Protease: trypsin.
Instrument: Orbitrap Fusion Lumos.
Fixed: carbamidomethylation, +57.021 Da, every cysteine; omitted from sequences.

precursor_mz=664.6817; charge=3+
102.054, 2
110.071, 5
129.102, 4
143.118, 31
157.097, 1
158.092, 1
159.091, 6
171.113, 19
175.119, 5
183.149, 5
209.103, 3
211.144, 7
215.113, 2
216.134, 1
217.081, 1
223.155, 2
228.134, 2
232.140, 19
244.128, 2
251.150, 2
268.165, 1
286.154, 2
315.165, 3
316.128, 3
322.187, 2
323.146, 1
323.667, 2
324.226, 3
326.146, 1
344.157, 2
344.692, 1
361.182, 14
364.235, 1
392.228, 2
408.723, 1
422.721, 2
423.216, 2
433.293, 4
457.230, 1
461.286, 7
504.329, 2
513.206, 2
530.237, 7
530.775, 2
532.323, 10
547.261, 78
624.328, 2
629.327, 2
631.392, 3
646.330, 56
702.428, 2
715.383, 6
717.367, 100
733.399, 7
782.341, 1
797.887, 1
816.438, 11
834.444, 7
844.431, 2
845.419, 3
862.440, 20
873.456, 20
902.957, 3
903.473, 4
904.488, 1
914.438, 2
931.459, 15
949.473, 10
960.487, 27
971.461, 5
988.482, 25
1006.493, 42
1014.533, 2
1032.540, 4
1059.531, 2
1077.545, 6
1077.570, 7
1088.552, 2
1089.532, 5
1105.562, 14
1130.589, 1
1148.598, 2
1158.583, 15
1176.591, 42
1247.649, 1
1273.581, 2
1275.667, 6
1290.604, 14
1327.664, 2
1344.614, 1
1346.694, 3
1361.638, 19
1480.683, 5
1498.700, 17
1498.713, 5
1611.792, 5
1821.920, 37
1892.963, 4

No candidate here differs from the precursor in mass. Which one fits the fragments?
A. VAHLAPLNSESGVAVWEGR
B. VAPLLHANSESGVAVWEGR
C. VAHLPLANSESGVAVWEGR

B; VAPLLHANSESGVAVWEGR. Compare the matched b and y ions: 21 for A, 26 for B and 23 for C.

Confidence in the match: 99%
Fragment assignments: 717.37: y(6), 547.26: y(4), 646.33: y(5), 1176.59: b(12), 1821.92: y(17), 143.12: a(2), 960.49: y(9), 873.46: y(8), 1361.64: y(13), 171.11: b(2), 232.14: y(2), 1498.70: y(14), 1158.58: b(12)-H2O, 361.18: y(3), 1290.60: y(12), 816.44: y(7), 532.32: internal-PLLHA, 530.24: y(4)-NH3, 461.29: internal-PLLH, 211.14: internal-PL, 1275.67: b(13), 159.09: Imm-W, 1611.79: y(15), 183.15: internal-PL-CO, 1089.53: y(10), 110.07: Imm-H, 1480.68: y(14)-H2O, 175.12: y(1), 129.10: internal-GV-CO, 1892.96: y(18), 1032.54: b(10), 209.10: internal-HA, 1346.69: b(14), 902.96: y(17)-NH3++, 631.39: b(6), 324.23: internal-PLL, 315.17: internal-SGVA, 316.13: internal-WE, 244.13: internal-SGV, 1273.58: y(12)-NH3, 1148.60: a(12), 323.67: y(5)++, 629.33: b(13)-H2O++, 251.15: internal-LH, 223.16: internal-LH-CO, 702.43: b(7), 228.13: internal-GVA, 286.15: internal-VW, 322.19: internal-LHA, 1014.53: b(10)-H2O, 102.05: Imm-E, 344.16: y(3)-NH3, 215.11: y(2)-NH3, 408.72: y(7)++, 158.09: y(1)-NH3, 1344.61: y(13)-NH3, 268.17: b(3), 157.10: internal-GV, 323.15: internal-HAN, 797.89: y(15)-NH3++, 217.08: internal-SE, 364.24: internal-LLH